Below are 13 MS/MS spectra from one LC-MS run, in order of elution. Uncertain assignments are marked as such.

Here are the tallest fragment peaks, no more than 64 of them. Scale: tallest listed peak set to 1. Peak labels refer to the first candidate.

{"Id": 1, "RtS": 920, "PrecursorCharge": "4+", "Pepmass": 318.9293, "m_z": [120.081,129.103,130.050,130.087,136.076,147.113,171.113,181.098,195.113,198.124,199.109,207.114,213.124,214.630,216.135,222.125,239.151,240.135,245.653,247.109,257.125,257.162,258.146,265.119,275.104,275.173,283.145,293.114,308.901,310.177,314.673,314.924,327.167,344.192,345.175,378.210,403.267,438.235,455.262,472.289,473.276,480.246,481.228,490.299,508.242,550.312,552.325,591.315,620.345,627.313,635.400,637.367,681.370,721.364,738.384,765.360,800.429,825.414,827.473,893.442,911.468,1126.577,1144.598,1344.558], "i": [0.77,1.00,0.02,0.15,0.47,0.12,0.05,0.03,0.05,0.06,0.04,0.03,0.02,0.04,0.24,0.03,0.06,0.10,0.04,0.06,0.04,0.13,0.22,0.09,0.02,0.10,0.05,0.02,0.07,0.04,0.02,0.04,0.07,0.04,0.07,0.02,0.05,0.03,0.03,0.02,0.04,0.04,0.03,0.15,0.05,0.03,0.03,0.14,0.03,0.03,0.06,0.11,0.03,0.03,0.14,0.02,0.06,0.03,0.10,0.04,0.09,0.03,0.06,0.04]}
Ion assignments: y(1) at 147.113, y(2) at 275.173, y(3) at 403.267, y(4) at 490.299, y(4)²⁺ at 245.653, y(5) at 637.367, y(5)³⁺ at 213.124, y(6) at 800.429, y(9) at 1144.598, b(2) at 216.135, b(4) at 473.276, b(9) at 1126.577, y(1)-H2O at 129.103, y(1)-NH3 at 130.087, y(2)-H2O at 257.162, y(2)-NH3 at 258.146, y(4)-H2O at 472.289, y(5)-NH3 at 620.345, y(7)-H2O at 911.468, b(2)-H2O at 198.124, b(2)-NH3 at 199.109, b(4)-H2O at 455.262, p-NH3⁴⁺ at 314.673, int. EY-CO at 265.119, int. EY-H2O at 275.104, int. EY at 293.114, int. SKE-H2O at 327.167, int. SKQ at 344.192, int. SKE at 345.175, int. SKEY at 508.242, imm. F at 120.081, imm. Y at 136.076
Peptide: KSKEYFSKQK
Match confidence: almost certain
PTMs: none
Precursor mass error: +0.6 ppm
Bonds covered: 8 of 9
Organism: Homo sapiens

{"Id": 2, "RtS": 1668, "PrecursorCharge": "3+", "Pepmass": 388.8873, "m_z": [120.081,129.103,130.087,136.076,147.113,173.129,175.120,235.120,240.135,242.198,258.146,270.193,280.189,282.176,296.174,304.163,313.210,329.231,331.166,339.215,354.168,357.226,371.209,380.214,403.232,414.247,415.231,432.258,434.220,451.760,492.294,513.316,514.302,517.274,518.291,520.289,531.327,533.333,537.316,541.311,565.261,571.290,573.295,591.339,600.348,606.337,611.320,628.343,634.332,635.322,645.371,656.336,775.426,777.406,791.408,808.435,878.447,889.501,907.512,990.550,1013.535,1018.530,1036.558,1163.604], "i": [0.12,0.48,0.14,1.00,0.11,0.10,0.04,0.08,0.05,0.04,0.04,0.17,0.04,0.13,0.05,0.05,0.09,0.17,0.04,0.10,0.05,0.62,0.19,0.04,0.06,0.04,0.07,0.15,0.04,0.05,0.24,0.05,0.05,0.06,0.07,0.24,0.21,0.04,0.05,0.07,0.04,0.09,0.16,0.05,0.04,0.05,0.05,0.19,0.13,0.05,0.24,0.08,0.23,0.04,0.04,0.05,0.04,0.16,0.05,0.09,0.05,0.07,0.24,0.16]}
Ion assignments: y(1) at 147.113, y(3) at 432.258, y(4) at 531.327, y(5) at 645.371, y(6) at 808.435, b(2) at 270.193, b(3) at 357.226, b(4) at 520.289, b(5) at 634.332, b(7) at 889.501, y(1)-H2O at 129.103, y(1)-NH3 at 130.087, y(2)-H2O at 258.146, y(3)-H2O at 414.247, y(3)-NH3 at 415.231, y(4)-H2O at 513.316, y(4)-NH3 at 514.302, y(5)-NH3 at 628.343, y(6)-NH3 at 791.408, y(7)-NH3 at 878.447, b(3)-H2O at 339.215, a(2) at 242.198, a(3) at 329.231, a(4) at 492.294, a(5) at 606.337, imm. Y at 136.076
Peptide: RLSYNVREK
Match confidence: almost certain
PTMs: none
Precursor mass error: -0.9 ppm
Bonds covered: 7 of 8
Organism: Homo sapiens

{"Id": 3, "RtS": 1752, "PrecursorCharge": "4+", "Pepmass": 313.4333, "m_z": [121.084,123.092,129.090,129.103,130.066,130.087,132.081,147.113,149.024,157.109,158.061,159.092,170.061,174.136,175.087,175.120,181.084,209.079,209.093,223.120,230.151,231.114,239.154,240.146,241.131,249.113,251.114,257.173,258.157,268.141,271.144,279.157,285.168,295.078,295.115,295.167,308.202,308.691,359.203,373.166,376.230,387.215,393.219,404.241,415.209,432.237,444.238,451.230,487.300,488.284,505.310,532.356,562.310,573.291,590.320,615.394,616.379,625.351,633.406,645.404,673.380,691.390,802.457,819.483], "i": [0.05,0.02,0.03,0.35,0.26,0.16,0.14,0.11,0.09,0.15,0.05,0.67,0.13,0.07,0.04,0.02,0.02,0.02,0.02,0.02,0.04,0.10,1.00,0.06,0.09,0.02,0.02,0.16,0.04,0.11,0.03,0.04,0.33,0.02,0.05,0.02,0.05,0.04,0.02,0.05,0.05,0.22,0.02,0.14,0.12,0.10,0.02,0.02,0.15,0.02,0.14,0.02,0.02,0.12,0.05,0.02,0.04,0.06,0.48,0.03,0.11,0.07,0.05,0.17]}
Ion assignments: y(1) at 147.113, y(4) at 532.356, y(5) at 633.406, y(6) at 819.483, b(2) at 285.168, b(3) at 432.237, y(1)-H2O at 129.103, y(1)-NH3 at 130.087, y(5)-H2O at 615.394, y(5)-NH3 at 616.379, y(5)-H2O²⁺ at 308.202, y(5)-NH3²⁺ at 308.691, y(6)-NH3 at 802.457, b(2)-NH3 at 268.141, b(3)-NH3 at 415.209, a(2) at 257.173, a(3) at 404.241, int. TRT at 359.203, int. WTR at 444.238, int. TRTK at 487.300, imm. W at 159.092
Peptide: RQFWTRTKK
Match confidence: almost certain
PTMs: none
Precursor mass error: -0.2 ppm
Bonds covered: 5 of 8
Organism: Homo sapiens

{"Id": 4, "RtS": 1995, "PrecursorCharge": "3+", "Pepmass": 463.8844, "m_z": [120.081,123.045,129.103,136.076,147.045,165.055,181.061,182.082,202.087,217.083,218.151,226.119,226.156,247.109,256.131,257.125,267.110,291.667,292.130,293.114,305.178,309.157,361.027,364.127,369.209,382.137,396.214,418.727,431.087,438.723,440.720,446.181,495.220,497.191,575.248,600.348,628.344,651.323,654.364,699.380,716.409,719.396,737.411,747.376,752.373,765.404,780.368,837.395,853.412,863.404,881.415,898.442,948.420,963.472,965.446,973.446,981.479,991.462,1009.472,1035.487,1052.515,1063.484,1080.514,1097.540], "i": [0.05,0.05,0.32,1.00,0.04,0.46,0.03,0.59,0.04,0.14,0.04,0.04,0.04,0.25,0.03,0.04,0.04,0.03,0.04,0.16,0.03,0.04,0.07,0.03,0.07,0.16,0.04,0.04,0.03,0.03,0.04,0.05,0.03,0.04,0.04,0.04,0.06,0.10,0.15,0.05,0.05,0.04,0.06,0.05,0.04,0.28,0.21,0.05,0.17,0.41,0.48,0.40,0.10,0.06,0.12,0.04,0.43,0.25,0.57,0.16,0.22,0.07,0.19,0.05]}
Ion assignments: y(1) at 182.082, b(3) at 382.137, b(4) at 495.220, b(5) at 651.323, b(6) at 780.368, b(7) at 881.415, b(8) at 1009.472, b(9) at 1080.514, y(2)-H2O at 292.130, y(2)-NH3 at 293.114, b(3)-H2O at 364.127, b(7)-H2O at 863.404, b(8)-H2O at 991.462, b(9)-NH3 at 1063.484, a(2) at 217.083, a(6) at 752.373, a(8) at 981.479, a(9) at 1052.515, int. EH at 267.110, imm. Y at 136.076
Peptide: DEHLRETQAQY
Match confidence: almost certain
PTMs: none
Precursor mass error: -0.5 ppm
Bonds covered: 8 of 10
Organism: Homo sapiens

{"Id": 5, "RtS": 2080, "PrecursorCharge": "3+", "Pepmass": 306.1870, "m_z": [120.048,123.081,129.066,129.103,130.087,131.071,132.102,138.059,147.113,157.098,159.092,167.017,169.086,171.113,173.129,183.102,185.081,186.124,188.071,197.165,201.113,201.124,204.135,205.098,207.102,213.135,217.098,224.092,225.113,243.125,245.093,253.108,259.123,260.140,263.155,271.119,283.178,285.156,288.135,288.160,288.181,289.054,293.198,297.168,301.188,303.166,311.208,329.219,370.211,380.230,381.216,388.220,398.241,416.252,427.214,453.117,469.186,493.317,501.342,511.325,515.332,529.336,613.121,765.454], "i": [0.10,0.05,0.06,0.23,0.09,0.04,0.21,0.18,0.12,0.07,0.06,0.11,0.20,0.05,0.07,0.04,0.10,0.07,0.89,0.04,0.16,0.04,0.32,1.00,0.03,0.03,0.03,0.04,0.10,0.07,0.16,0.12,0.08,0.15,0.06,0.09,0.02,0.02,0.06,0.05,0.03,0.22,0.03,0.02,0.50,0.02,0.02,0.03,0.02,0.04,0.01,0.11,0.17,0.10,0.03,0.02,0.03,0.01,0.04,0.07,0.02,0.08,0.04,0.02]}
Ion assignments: y(1) at 147.113, y(2) at 204.135, y(3) at 301.188, y(4) at 388.220, b(3) at 329.219, b(4) at 416.252, b(5) at 529.336, y(1)-H2O at 129.103, y(1)-NH3 at 130.087, y(2)-H2O at 186.124, y(3)-H2O at 283.178, y(4)-H2O at 370.211, b(3)-H2O at 311.208, b(4)-H2O at 398.241, b(5)-H2O at 511.325, a(5) at 501.342
Peptide: KSLSLSPGK
Match confidence: almost certain
PTMs: none
Precursor mass error: +0.3 ppm
Bonds covered: 6 of 8
Organism: Homo sapiens

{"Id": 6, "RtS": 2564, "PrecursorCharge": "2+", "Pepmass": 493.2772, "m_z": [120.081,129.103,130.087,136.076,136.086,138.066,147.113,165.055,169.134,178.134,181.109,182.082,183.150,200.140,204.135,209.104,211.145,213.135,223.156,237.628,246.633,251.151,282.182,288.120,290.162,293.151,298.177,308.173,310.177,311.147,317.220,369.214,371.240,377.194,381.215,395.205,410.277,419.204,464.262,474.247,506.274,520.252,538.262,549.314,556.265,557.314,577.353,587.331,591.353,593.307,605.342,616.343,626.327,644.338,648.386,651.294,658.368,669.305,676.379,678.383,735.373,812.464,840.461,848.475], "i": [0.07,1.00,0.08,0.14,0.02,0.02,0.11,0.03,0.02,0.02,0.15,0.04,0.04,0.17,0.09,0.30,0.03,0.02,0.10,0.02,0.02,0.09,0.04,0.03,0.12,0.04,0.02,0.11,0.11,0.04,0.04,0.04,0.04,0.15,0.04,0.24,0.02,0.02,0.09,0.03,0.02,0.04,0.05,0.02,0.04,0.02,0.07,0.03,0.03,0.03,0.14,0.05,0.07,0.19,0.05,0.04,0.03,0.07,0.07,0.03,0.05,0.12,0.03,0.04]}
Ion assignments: y(1) at 182.082, y(2) at 310.177, y(3) at 381.215, y(5) at 591.353, y(6) at 678.383, b(2) at 209.104, b(3) at 308.173, b(4) at 395.205, b(5)²⁺ at 246.633, b(6) at 605.342, b(7) at 676.379, y(2)-NH3 at 293.151, b(3)-H2O at 290.162, b(4)-H2O at 377.194, b(5)-H2O at 474.247, b(5)-H2O²⁺ at 237.628, b(6)-H2O at 587.331, b(7)-H2O at 658.368, a(2) at 181.109, a(7) at 648.386, int. PIA at 282.182, int. SPI at 298.177, int. SPIA at 369.214, int. PIAK at 410.277, imm. Y at 136.076
Peptide: HAVSPIAKY
Match confidence: almost certain
PTMs: none
Precursor mass error: +0.6 ppm
Bonds covered: 7 of 8
Organism: Homo sapiens
Further peaks fit a co-eluting peptide: HLADTMIGK [z=2] - y(1) at 147.113, y(2) at 204.135, b(2) at 251.151, y(3) at 317.220, b(5) at 538.262, b(6) at 669.305, y(7) at 735.373

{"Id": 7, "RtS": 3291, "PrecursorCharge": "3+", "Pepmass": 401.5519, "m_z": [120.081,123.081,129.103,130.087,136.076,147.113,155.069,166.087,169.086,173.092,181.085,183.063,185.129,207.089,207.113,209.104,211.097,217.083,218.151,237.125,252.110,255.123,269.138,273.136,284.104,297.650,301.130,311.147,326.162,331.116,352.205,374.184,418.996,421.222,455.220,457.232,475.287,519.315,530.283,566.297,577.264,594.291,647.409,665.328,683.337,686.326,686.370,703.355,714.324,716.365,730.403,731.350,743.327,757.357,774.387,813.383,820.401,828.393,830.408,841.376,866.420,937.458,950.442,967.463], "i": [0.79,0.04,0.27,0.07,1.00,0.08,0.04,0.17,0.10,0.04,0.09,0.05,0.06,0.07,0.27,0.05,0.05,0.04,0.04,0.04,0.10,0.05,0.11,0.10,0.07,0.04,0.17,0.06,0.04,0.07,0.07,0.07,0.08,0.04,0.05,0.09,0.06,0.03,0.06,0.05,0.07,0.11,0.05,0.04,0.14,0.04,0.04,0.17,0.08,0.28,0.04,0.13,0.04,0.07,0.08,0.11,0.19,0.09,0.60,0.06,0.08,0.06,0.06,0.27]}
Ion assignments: y(1) at 147.113, y(2) at 218.151, y(5) at 475.287, y(1)-H2O at 129.103, y(1)-NH3 at 130.087, imm. F at 120.081, imm. Y at 136.076
Peptide: KTYSTFSGLAK
Match confidence: more likely than not
Further peaks fit a co-eluting peptide: AYHNWRHAF [z=3] - y(1) at 166.087, y(2) at 237.125, y(3) at 374.184, y(4) at 530.283, y(5) at 716.365, b(6) at 828.393, y(6) at 830.408, y(7) at 967.463

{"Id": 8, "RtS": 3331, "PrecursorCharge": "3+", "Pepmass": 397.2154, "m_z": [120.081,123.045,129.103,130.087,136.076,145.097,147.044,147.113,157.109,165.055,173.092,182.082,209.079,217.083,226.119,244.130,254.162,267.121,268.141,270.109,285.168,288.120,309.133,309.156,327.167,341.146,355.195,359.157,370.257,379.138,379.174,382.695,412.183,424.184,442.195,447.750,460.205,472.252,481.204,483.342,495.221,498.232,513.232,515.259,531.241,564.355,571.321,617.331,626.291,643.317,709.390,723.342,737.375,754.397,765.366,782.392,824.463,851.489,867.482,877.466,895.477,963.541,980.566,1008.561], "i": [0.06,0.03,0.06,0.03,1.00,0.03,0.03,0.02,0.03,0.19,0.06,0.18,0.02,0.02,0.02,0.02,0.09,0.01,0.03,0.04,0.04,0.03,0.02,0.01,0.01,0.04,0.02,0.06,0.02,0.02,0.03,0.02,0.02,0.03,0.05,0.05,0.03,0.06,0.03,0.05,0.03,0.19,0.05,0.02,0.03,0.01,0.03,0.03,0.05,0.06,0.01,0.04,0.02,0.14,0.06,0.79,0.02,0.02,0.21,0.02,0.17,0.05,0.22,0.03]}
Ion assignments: y(1) at 182.082, y(4) at 564.355, b(2) at 254.162, b(4) at 498.232, b(5) at 626.291, b(6) at 782.392, b(7) at 895.477, b(8) at 1008.561, b(4)-NH3 at 481.204, b(6)-NH3 at 765.366, b(6)-H2O²⁺ at 382.695, b(7)-H2O at 877.466, a(6) at 754.397, a(7) at 867.482, a(8) at 980.566, int. QR at 285.168, imm. Y at 136.076
Peptide: RPEDQRLIY
Match confidence: almost certain
PTMs: none
Precursor mass error: -0.6 ppm
Bonds covered: 6 of 8
Organism: Homo sapiens

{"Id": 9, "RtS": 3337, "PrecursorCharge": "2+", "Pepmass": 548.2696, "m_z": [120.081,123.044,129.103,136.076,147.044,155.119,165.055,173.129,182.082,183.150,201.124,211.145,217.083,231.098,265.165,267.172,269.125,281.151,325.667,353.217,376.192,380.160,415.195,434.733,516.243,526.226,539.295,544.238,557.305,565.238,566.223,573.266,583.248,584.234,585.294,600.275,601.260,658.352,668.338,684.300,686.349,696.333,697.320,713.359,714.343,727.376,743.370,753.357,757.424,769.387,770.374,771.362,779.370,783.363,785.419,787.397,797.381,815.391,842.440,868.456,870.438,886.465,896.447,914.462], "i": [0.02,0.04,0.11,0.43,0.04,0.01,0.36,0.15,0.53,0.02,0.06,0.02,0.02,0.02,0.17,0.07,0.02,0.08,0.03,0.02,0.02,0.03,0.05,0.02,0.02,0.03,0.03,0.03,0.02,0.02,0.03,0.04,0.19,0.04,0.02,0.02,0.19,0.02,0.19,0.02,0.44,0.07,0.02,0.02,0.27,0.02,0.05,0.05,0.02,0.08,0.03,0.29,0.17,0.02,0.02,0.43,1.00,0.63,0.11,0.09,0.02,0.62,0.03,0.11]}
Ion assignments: y(1) at 182.082, y(2) at 281.151, b(3) at 415.195, b(4) at 544.238, b(5) at 601.260, b(6) at 714.343, b(7) at 815.391, b(8) at 914.462, b(4)-H2O at 526.226, b(5)-H2O at 583.248, b(5)-NH3 at 584.234, b(6)-H2O at 696.333, b(6)-NH3 at 697.320, b(7)-H2O at 797.381, b(8)-H2O at 896.447, a(2) at 231.098, a(4) at 516.243, a(5) at 573.266, a(6) at 686.349, a(7) at 787.397, a(8) at 886.465, int. TV-CO at 173.129, int. TV at 201.124, imm. Y at 136.076
Peptide: EEREGITVY
Match confidence: almost certain
PTMs: none
Precursor mass error: +0.2 ppm
Bonds covered: 6 of 8
Organism: Homo sapiens

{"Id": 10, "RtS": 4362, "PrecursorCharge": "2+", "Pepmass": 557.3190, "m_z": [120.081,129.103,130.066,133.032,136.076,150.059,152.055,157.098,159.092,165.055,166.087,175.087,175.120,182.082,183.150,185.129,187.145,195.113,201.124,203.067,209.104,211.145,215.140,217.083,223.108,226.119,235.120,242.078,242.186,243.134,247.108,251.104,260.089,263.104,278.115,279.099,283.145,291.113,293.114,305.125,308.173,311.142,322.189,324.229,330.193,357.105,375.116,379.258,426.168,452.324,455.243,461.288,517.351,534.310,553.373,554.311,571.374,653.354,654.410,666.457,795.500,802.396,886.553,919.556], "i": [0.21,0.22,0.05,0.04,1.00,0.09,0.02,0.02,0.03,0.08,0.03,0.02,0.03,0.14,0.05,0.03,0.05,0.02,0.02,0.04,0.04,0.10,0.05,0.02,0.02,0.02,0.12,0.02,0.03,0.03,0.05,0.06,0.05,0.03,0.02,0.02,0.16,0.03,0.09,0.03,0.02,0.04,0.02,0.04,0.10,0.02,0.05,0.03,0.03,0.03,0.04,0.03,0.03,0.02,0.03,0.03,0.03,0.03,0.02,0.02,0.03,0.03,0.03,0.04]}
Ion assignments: y(1) at 182.082, y(5) at 653.354, b(2) at 235.120, b(4) at 461.288, y(2)-H2O at 293.114, b(3)-H2O at 330.193, b(5)-H2O at 571.374, int. PLL at 324.229, int. PLLK at 452.324, int. PLLKT at 553.373, int. PLLKTL at 666.457, imm. Y at 136.076
Peptide: HPLLKTLEY
Match confidence: more likely than not

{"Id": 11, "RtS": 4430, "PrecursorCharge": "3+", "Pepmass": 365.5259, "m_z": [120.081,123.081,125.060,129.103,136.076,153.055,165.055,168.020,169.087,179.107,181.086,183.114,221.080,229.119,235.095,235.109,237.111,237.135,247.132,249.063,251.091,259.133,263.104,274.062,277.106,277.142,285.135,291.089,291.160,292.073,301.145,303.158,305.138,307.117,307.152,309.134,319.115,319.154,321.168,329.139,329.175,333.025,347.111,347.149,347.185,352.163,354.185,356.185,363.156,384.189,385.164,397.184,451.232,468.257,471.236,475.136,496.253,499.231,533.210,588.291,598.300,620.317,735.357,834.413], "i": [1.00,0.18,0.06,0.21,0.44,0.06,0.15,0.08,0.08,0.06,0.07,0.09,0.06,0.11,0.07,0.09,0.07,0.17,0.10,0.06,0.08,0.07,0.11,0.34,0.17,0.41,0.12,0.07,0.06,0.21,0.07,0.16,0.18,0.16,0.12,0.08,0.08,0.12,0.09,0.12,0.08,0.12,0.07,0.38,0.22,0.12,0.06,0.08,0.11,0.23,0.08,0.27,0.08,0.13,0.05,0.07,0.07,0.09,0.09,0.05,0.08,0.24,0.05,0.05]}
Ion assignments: y(2) at 247.132, y(3) at 384.189, y(5) at 620.317, y(7) at 834.413, y(2)-H2O at 229.119, b(6)-H2O²⁺ at 347.185, int. DVH at 352.163, int. DVHV at 451.232, int. FDVH at 499.231, imm. F at 120.081
Peptide: IFDVHVHEV
Match confidence: highly likely
PTMs: none
Precursor mass error: +0.2 ppm
Bonds covered: 4 of 8
Organism: Homo sapiens

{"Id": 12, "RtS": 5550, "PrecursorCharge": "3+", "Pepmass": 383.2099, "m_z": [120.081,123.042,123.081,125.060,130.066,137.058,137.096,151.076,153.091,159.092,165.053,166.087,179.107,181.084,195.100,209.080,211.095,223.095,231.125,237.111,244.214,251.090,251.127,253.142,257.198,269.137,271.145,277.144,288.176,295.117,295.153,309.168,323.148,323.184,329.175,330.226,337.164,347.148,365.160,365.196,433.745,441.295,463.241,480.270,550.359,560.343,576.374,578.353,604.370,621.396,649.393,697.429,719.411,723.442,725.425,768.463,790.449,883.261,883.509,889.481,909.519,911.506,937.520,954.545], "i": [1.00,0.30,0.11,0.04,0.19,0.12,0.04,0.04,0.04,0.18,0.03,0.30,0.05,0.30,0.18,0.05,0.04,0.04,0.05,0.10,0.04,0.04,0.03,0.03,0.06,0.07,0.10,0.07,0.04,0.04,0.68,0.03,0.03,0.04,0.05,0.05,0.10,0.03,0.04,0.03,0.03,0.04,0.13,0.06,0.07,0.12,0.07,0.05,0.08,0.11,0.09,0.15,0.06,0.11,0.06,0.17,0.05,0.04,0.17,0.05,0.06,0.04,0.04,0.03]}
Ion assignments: y(1) at 166.087, b(4) at 441.295, b(5) at 578.353, b(6) at 725.425, b(7) at 911.506, b(5)-H2O at 560.343, a(5) at 550.359, a(6) at 697.429, a(7) at 883.509, int. GKH at 323.184, imm. F at 120.081, imm. W at 159.092
Peptide: RVGKHFWAF
Match confidence: almost certain
PTMs: none
Precursor mass error: -0.7 ppm
Bonds covered: 5 of 8
Organism: Homo sapiens

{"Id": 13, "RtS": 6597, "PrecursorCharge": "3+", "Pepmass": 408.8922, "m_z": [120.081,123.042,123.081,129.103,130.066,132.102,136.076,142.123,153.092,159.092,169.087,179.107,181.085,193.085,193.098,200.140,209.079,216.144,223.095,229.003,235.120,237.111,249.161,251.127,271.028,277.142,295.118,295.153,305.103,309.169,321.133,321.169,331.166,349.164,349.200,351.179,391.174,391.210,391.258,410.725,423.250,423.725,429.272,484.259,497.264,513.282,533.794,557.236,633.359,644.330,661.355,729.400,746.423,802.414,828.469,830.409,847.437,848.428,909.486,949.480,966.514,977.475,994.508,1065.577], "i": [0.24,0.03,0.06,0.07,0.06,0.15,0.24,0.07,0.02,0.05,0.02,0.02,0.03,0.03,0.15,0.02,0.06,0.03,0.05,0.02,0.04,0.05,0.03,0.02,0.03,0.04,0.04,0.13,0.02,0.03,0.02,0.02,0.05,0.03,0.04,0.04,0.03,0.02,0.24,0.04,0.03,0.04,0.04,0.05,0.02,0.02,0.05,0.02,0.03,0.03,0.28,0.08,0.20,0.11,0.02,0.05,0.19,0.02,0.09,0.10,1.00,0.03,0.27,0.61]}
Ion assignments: y(1) at 132.102, b(5) at 661.355, b(6) at 847.437, b(7) at 994.508, b(5)-NH3 at 644.330, b(6)-NH3 at 830.409, b(7)-NH3 at 977.475, a(2) at 193.098, a(5) at 633.359, imm. F at 120.081, imm. Y at 136.076, imm. W at 159.092
Peptide: GYQRRWFVL
Match confidence: highly likely
PTMs: none
Precursor mass error: -1.3 ppm
Bonds covered: 4 of 8

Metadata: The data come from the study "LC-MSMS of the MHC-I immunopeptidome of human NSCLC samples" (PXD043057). Biological source: Homo sapiens. Experimental condition: material: lung tumor tissue; clinical group: non-small cell lung carcinoma; extract: MHC class I immunoprecipitation (W6/32), eluted peptides. No protease step here; the peptides were measured undigested. Mass spectrometer used: orbitrap.